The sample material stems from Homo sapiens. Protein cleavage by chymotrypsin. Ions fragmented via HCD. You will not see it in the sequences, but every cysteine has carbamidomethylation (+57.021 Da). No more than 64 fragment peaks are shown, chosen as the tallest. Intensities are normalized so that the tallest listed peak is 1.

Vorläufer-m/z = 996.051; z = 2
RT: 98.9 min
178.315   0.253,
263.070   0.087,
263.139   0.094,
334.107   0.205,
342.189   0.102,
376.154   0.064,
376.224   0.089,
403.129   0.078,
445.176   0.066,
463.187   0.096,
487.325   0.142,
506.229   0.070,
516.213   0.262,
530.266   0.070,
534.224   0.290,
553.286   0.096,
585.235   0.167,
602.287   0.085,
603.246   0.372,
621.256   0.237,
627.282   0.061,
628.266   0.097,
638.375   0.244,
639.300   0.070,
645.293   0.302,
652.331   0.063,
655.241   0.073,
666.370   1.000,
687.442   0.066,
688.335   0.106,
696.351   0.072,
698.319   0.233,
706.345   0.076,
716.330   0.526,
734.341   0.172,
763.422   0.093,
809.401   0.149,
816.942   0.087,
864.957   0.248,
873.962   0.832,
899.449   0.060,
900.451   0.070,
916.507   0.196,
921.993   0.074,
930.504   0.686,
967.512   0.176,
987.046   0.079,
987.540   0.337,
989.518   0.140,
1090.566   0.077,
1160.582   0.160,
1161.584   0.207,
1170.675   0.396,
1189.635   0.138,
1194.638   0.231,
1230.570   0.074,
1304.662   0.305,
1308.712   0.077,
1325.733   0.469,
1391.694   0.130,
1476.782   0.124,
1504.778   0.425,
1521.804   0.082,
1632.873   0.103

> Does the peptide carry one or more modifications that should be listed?
The answer is no.

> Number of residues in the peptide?
The peptide is 18 residues long.

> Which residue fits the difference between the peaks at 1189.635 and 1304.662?
Measured gap 115.027 versus residue mass 115.027: a match to aspartate (D).

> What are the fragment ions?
[(487.325, "y4"), (687.442, "y6"), (1325.733, "y12"), (342.189, "b3"), (553.286, "b5"), (666.370, "b6"), (763.422, "b7"), (989.518, "b9"), (1090.566, "b10"), (1189.635, "b11"), (1304.662, "b12"), (1391.694, "b13"), (696.351, "b13^2"), (1504.778, "b14"), (1632.873, "b15"), (816.942, "b15^2"), (873.962, "b16^2"), (930.504, "b17^2"), (1308.712, "y12-17"), (864.957, "b16-18^2"), (921.993, "b17-17^2"), (638.375, "a6"), (1476.782, "a14"), (987.046, "p-18^2"), (987.540, "p-17^2"), (639.300, "internal-PPETVD")]

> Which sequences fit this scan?
ARNPNLPPETVDSLKNIL (confidence 99%)

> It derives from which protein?
Apolipoprotein D (APOD, P05090), residues 150 to 167.

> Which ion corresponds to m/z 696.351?
m/z 696.351 is due to b13^2, that is, the first 13 residues (ARNPNLPPETVDS), charge 2+.

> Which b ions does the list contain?
b3, b5, b6, b7, b9, b10, b11, b12, b13, b14, b15, b16 and b17.

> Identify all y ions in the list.
y4, y6 and y12.